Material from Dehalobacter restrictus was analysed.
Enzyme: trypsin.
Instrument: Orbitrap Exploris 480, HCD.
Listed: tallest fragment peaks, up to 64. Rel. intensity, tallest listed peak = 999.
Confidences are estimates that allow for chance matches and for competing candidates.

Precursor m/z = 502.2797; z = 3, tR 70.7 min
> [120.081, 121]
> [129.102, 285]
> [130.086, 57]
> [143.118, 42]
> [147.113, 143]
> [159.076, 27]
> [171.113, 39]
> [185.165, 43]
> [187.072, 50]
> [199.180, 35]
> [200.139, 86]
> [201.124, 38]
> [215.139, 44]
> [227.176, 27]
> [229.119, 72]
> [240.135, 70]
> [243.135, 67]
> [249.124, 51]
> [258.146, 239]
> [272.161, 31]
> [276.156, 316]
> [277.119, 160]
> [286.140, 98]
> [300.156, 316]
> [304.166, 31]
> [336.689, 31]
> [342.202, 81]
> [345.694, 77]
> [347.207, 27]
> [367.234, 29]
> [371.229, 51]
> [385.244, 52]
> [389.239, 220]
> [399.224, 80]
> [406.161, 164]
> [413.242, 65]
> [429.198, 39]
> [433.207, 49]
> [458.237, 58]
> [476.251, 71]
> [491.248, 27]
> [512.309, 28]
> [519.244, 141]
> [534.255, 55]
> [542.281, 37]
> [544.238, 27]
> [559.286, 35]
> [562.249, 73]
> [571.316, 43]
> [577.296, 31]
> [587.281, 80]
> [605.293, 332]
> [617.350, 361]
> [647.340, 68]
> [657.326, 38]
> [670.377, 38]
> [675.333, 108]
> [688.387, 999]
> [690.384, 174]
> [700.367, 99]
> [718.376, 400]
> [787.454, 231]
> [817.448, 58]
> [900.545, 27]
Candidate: AKFEELVADLIEK (prob. 99%)
PTMs: none | Formula: C69H113N15O22 | Monoisotopic mass: 1503.8185 Da | Explained intensity: 87% | From protein: Chaperone protein DnaK (dnaK, A0A857DFR9) | Protein positions: 274-286 | Species: Dehalobacter restrictus | Neutral mass: 1503.817 Da
Matched peaks:
120.081 → imm F
129.102 → y1-H2O
130.086 → y1-NH3
143.118 → int(VA-CO)
147.113 → y1
159.076 → int(AD-CO)
171.113 → int(VA)
187.072 → int(AD)
199.180 → int(LI-CO)
200.139 → b2
201.124 → int(DL-CO)
215.139 → int(EL-CO)
227.176 → int(LI)
229.119 → int(DL)
243.135 → int(EL)
249.124 → int(FE-CO)
258.146 → y2-H2O
276.156 → y2
277.119 → int(FE)
286.140 → int(VAD)
300.156 → int(ADL)
342.202 → int(ELV)
347.207 → b3
371.229 → y3-H2O
389.239 → y3
399.224 → int(LVAD)
406.161 → int(FEE)
413.242 → int(ELVA)
458.237 → b4-H2O
476.251 → b4
519.244 → int(FEEL)
534.255 → int(KFEE)
577.296 → a5
587.281 → b5-H2O
605.293 → b5
617.350 → y5
670.377 → y6-H2O
688.387 → y6
690.384 → a6
700.367 → b6-H2O
718.376 → b6
787.454 → y7
817.448 → b7
900.545 → y8